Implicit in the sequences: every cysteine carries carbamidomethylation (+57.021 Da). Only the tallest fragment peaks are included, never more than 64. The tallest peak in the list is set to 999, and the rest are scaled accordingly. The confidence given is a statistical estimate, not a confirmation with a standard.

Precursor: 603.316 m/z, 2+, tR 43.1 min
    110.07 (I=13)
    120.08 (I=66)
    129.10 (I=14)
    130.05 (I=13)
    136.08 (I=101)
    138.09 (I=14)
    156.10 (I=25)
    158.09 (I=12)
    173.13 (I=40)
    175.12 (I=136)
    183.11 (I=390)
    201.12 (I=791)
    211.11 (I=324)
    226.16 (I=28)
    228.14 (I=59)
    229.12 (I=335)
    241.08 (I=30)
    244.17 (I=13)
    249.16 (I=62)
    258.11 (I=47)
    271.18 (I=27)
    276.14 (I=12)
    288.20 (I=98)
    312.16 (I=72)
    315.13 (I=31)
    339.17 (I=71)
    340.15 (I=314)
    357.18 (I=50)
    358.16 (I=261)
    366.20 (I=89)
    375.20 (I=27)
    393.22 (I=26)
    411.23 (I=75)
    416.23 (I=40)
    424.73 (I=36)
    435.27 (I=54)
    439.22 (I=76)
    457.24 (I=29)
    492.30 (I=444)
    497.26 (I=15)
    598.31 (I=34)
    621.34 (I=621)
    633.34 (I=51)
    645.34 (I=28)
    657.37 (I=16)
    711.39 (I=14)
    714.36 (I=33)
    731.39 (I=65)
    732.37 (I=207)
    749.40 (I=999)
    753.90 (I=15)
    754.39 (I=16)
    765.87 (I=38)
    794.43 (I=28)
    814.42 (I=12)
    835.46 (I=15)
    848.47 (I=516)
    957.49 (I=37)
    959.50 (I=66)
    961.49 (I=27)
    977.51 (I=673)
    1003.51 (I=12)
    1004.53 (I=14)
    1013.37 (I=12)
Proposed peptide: EVEVQEGFLR
Assignment confidence: high, 99%
Modifications: none
Molecular formula: C53H84N14O18
Calculated mass: 1204.6088 Da
Share of listed intensity explained: 83%
Cleavages seen: 8 of 9
Organism: Homo sapiens
Precursor neutral mass: 1204.617 Da
Assignments: imm(F) (120.08) | y1-NH3 (158.09) | y1 (175.12) | a2 (201.12) | b2-H2O (211.11) | internal VQ (228.14) | b2 (229.12) | internal QE (258.11) | y2-NH3 (271.18) | y2 (288.20) | internal QEG (315.13) | internal EVQ-H2O (339.17) | b3-H2O (340.15) | internal EVQ (357.18) | b3 (358.16) | y6-H2O^2+ (366.20) | y6^2+ (375.20) | y7-NH3^2+ (416.23) | y7^2+ (424.73) | y3 (435.27) | b4-H2O (439.22) | b4 (457.24) | y4 (492.30) | y5 (621.34) | y6-H2O (731.39) | y6-NH3 (732.37) | y6 (749.40) | y7 (848.47) | y8-H2O (959.50) | y8 (977.51)

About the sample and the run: Biological source: Homo sapiens. The method of fragmentation was HCD.